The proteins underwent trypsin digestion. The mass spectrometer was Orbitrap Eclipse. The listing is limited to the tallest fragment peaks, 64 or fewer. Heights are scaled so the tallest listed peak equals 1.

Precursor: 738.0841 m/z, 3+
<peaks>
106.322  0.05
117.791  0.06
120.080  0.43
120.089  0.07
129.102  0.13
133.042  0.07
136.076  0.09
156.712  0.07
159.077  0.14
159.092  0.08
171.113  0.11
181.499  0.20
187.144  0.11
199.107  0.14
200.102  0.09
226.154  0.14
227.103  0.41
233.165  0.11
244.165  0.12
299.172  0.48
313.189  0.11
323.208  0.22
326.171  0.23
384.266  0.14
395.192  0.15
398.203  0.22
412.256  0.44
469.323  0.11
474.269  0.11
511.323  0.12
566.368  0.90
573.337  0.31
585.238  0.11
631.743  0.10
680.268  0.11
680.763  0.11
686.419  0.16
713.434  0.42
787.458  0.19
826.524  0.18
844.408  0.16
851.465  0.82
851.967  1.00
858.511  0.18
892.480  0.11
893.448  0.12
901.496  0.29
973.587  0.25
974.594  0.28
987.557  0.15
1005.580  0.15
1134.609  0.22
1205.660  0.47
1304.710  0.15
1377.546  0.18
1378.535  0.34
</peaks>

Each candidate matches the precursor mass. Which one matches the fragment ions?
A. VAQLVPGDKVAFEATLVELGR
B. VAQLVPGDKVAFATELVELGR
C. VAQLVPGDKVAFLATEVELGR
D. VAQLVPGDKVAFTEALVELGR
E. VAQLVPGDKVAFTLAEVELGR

A, namely VAQLVPGDKVAFEATLVELGR.

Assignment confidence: confident
Identified fragments: 851.97 -> y16++ iso1 | 851.47 -> y16++ | 299.17 -> b3+ | 1205.66 -> y11+ | 412.26 -> b4+ | 120.08 -> imm F | 573.34 -> y5+ | 1134.61 -> y10+ | 398.20 -> internal PGDK | 787.46 -> y7+ | 858.51 -> y8+ | 686.42 -> y6+ | 987.56 -> y9+ | 1304.71 -> y12+ | 511.32 -> b5+ | 892.48 -> y17-NH3++ | 171.11 -> b2+ | 313.19 -> internal AQL | 474.27 -> y4+